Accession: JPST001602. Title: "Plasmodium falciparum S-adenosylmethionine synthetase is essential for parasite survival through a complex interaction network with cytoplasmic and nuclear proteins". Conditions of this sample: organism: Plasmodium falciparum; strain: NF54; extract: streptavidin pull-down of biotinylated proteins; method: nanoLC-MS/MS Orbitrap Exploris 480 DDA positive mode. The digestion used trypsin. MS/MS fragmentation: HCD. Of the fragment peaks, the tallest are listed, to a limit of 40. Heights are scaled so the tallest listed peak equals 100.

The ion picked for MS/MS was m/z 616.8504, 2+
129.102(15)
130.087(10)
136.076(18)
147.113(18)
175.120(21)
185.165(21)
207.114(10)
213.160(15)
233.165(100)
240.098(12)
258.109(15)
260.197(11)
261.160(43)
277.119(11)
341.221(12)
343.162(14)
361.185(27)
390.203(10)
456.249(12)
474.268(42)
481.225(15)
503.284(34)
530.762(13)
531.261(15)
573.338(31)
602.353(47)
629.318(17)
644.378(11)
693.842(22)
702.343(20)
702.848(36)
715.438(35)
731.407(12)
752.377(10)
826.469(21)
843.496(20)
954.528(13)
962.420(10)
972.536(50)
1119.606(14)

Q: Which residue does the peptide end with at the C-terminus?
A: Residue: lysine (K).

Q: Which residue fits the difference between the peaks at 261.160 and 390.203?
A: Gap: 129.043 | Match: glutamate (E) | Residue mass: 129.043

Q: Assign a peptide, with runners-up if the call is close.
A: LFEQIVDQIK, firm, 99%

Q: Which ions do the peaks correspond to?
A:
129.102  y1-18
130.087  y1-17
147.113  y1
233.165  a2
240.098  EQ-18 internal
258.109  EQ internal
260.197  y2
261.160  b2
277.119  FE internal
341.221  QIV internal
343.162  VDQ internal
390.203  b3
456.249  QIVD internal
503.284  y4
602.353  y5
715.438  y6
826.469  y7-17
843.496  y7
954.528  y8-18
972.536  y8
1119.606  y9
Further peaks fit a co-eluting peptide: VLETHEDHVITEVLNSAVIGER, 4+, precursor 615.83. Ions: y1 175.120, b2 213.160, y3 361.185, y4 474.268, y5 573.338, y6 644.378, y7 731.407